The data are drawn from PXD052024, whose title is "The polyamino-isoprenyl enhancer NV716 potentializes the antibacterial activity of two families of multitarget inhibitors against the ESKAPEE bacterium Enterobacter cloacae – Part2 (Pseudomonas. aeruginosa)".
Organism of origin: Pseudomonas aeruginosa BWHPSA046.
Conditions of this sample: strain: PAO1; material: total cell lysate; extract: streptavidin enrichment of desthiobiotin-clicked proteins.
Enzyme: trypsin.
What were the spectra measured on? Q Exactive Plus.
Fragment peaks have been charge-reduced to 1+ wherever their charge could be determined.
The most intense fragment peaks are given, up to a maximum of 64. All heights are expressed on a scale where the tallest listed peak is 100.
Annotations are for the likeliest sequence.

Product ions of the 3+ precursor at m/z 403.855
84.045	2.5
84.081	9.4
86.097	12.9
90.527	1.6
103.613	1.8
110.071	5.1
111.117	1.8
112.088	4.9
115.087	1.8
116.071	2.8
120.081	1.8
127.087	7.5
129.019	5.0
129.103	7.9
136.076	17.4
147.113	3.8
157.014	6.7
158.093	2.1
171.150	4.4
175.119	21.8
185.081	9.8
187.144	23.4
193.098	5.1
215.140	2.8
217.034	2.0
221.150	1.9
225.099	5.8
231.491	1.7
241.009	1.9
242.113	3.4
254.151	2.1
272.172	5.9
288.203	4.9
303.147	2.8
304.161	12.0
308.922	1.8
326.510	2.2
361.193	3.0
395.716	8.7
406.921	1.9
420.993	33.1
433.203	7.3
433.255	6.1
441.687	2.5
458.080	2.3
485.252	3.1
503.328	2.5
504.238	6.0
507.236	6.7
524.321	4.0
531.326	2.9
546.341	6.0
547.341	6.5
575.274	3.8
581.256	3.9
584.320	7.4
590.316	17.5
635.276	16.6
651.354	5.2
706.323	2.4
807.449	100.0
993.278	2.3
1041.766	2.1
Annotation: {"y1 +R": 175.119, "y2 +E": 304.161, "y3 +E": 433.203, "y4 +A": 504.238, "y5 +A": 575.274, "b5": 635.276, "y1-NH3": 158.093, "b2-NH3": 303.147, "E-H2O immonium": 84.045, "R-NH3 immonium": 112.088, "Y immonium": 136.076}
Proposed peptide: YRAEDAAEER (prob. 99%)
Mods: none | Elemental formula: C49H76N16O20 | Monoisotopic mass: 1208.5422 Da | Intensity explained: 20% | Bonds covered: 5 of 9 | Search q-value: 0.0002 | Protein match: ATP-dependent protease ATPase subunit HslU (hslU, Q9HUC5) | Species: Pseudomonas aeruginosa | Observed mass: 1208.543 Da | Order not shown by the fragments: Y1-D5